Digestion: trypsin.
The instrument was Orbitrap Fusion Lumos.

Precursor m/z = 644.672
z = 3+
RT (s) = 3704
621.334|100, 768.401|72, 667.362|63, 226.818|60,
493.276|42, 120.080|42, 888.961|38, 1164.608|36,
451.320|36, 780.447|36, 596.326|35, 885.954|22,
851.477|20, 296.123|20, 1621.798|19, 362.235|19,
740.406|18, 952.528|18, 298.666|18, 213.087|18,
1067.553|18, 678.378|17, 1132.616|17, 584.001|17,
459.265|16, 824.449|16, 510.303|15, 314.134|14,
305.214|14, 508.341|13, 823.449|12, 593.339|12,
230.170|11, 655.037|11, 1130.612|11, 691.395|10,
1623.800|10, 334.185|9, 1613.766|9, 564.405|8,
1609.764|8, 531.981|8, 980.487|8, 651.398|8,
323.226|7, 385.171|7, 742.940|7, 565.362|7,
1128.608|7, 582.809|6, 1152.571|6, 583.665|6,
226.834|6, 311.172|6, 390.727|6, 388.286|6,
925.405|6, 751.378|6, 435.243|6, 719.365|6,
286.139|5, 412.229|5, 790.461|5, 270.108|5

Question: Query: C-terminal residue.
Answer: It is arginine (R).

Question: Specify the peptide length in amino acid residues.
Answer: 15 amino acid residues.

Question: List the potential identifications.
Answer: {"[+304.2071]-GMQFPDTAIAHANVR": "high, 99%"}

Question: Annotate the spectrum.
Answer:
120.080,immonium F
213.087,int. PD
296.123,int. PDT-18
298.666,y5(2+)
305.214,tag ion
314.134,int. PDT
334.185,y6(2+)
362.235,b1
385.171,int. PDTA
390.727,y7(2+)
459.265,y4
493.276,b2
582.809,y11(2+)
593.339,a3
596.326,y5
621.334,b3
667.362,y6
740.406,a4
751.378,b4-17
768.401,b4
780.447,y7
851.477,y8
952.528,y9
980.487,b6
1067.553,y10
1152.571,b8
1164.608,y11

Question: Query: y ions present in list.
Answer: y4, y5, y6, y7, y8, y9, y10 and y11.

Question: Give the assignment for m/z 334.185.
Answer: The signal at m/z 334.185 is annotated y6(2+): the last 6 residues (AHANVR), charge 2+.